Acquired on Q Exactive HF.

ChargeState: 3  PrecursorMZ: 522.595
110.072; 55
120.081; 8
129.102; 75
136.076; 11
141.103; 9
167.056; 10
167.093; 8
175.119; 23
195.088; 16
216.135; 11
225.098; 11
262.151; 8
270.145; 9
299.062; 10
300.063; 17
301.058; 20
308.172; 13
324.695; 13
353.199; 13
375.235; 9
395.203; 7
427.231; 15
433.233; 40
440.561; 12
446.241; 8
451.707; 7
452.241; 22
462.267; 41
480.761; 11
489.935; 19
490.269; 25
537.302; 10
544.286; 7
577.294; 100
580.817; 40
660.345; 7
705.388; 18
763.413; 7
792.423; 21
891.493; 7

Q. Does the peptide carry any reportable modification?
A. Yes. Modification entry: phosphorylation on S6.

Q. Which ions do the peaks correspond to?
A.
ion	m/z
imm H	110.072
int GH-CO	167.093
y1	175.119
int GH	195.088
int SK	216.135
int HS	225.098
y2	262.151
b3	308.172
y6++	353.199
y3	375.235
b4	395.203
y4	462.267
y9-H3PO4++	480.761
parent-H3PO4+++	489.935
parent-H3PO4+++ iso1	490.269
y10-H3PO4++	537.302
y5	577.294
y11-H3PO4++	580.817
y6	705.388
b8-H3PO4	763.413
y7	792.423
y8	891.493

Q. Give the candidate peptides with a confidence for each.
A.
* LGHSLS(ph)VSKDSISR 0.95

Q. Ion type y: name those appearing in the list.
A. y1, y2, y3, y4, y5, y6, y7 and y8.

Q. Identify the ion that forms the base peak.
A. Ion: y5. m/z: 577.294. Corresponds to the last 5 residues (DSISR), charge 1+.

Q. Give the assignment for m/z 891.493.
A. m/z 891.493 is labelled y8, which refers to the last 8 residues (VSKDSISR), charge 1+.